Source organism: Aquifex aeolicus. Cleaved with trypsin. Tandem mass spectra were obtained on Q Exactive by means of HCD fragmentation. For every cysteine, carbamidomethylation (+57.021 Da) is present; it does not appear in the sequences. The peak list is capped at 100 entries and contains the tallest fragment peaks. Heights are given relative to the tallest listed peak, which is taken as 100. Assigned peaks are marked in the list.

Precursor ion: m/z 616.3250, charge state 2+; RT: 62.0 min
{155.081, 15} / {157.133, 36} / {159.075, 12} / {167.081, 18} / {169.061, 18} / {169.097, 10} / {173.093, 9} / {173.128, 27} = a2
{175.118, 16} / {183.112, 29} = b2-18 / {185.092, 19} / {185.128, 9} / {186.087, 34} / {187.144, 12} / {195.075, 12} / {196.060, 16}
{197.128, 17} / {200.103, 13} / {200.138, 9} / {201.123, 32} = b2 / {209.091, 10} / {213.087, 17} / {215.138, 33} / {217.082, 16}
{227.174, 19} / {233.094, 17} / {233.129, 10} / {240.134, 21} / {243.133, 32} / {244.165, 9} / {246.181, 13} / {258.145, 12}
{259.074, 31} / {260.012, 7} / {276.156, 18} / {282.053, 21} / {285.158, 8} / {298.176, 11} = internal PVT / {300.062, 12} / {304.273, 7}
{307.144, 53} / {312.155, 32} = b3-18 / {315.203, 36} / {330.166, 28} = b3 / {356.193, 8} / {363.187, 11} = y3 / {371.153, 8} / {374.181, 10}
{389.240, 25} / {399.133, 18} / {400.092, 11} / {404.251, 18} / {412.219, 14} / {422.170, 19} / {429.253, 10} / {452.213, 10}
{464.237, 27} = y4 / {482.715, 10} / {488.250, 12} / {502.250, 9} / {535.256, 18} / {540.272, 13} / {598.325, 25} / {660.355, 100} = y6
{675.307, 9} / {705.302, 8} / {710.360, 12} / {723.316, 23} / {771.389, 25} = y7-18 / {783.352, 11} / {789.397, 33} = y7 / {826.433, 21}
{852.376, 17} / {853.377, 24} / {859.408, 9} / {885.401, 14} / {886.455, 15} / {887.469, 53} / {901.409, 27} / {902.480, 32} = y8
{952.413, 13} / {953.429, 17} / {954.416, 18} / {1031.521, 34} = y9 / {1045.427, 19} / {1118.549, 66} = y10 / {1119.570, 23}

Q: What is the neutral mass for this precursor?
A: 1230.635 Da, i.e. (m/z − 1.00728) × 2.

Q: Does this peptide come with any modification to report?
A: No modification to report.

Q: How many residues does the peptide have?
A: Length: 11 residues.

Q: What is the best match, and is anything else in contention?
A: ISEIEPVTTDK
Conf.: high, 99%

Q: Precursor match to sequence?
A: The theoretical m/z is 616.3245, which gives an error of +0.9 ppm.

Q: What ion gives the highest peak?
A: The ion y6 accounts for m/z 660.355: the last 6 residues (PVTTDK), charge 1+.

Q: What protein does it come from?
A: GTP-binding protein (aq_1844, O67698), residues 30 to 40.

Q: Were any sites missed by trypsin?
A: No missed cleavages.